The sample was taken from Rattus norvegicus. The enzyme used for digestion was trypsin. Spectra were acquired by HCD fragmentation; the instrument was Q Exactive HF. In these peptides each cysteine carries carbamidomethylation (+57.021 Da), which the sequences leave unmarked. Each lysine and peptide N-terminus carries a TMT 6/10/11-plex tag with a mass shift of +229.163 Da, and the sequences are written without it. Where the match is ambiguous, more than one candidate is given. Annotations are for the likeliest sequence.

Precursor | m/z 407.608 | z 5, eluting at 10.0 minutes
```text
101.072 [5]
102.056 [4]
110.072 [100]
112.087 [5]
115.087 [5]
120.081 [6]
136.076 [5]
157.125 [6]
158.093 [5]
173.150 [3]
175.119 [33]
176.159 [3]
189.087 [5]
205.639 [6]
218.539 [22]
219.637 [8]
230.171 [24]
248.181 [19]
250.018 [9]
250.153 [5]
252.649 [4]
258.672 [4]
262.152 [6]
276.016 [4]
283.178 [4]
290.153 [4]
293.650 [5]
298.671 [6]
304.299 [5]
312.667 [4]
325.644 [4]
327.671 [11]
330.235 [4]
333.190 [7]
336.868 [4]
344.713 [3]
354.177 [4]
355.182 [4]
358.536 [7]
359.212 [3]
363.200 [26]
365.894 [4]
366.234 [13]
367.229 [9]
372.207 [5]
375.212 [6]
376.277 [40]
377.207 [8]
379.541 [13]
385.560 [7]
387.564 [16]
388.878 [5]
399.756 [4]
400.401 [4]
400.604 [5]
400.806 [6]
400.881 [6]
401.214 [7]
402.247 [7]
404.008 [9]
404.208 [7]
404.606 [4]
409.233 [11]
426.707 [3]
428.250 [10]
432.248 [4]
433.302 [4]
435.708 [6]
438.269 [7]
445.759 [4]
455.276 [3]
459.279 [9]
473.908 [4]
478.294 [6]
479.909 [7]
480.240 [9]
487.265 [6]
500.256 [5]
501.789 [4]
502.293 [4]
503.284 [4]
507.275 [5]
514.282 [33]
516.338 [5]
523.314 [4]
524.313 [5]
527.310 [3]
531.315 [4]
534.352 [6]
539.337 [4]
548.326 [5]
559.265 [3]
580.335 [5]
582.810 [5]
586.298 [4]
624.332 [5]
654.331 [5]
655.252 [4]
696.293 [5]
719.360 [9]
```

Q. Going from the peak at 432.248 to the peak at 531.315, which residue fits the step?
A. Taking the difference yields 99.067, in agreement with valine (V), residue mass 99.068.

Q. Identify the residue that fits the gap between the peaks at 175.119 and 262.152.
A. The step is 87.033; serine (S) has residue mass 87.032 and matches it.

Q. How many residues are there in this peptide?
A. Residues: 16.

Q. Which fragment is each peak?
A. 175.119: y(1), 262.152: y(2), 363.200: y(3), 500.256: y(4), 654.331: y(6), 327.671: y(6)^2+, 435.708: y(8)^2+, 432.248: b(2), 531.315: b(3), 514.282: b(7)^2+, 582.810: b(8)^2+, 388.878: b(8)^3+, 719.360: b(11)^2+, 479.909: b(11)^3+, 158.093: y(1)-NH3, 290.153: y(5)-H2O^2+, 426.707: y(8)-H2O^2+, 404.008: precursor-H2O^5+, 404.208: precursor-NH3^5+, 101.072: immonium Q, 102.056: immonium E, 110.072: immonium H, 112.087: immonium R-NH3, 230.171: cleaved tag, 480.240: b(11)^3+ isotope

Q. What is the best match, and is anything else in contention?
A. MAVRPQDHSEGPHTSR
ID confidence: 99%

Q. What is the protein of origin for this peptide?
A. Receptor-type tyrosine-protein phosphatase N2 (Ptprn2, Q63475), residues 663 to 678.

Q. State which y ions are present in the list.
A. y1, y2, y3, y4, y6 and y8.

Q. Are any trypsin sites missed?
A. None present.